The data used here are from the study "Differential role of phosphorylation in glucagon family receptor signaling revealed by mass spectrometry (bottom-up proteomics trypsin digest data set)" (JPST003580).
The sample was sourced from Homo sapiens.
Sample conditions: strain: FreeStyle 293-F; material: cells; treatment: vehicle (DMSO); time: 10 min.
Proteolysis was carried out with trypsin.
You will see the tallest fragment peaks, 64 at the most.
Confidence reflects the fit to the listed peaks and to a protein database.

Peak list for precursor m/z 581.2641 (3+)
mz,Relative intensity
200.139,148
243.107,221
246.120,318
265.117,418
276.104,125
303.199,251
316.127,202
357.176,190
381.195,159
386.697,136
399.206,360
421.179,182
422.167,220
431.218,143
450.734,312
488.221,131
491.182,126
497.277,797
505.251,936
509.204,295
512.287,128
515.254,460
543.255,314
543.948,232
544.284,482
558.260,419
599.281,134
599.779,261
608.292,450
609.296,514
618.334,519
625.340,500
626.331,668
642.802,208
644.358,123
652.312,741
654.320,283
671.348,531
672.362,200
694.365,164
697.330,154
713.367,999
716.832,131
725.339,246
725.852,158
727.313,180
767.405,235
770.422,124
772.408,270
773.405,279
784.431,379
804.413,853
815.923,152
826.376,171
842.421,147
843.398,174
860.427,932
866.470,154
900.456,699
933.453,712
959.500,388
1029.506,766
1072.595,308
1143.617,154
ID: EYFSWEGAFQH(+57.02)VGK (prob. 0.90)
Modifications: carbamidomethylation on H11
Formula: C82H108N20O23
Share of listed intensity explained: 29%
Cleavages seen: 8 of 13
Residues the ladder does not order: E1-Y2, F3-S4, G7-A8, V12-K14
Peak annotations: y4+ = 497.277 | y9+ = 1029.506 | y8+ = 900.456 | y5+ = 625.340 | y9++ = 515.254 | y10++ = 608.292 | a2+ = 265.117 | y8++ = 450.734 | b4-H2O+ = 509.204 | y6+ = 772.408 | y10-NH3++ = 599.779 | y3+ = 303.199 | y12++ = 725.339 | b3-H2O+ = 422.167 | y11-H2O++ = 642.802 | y10-H2O++ = 599.281 | y12-NH3++ = 716.832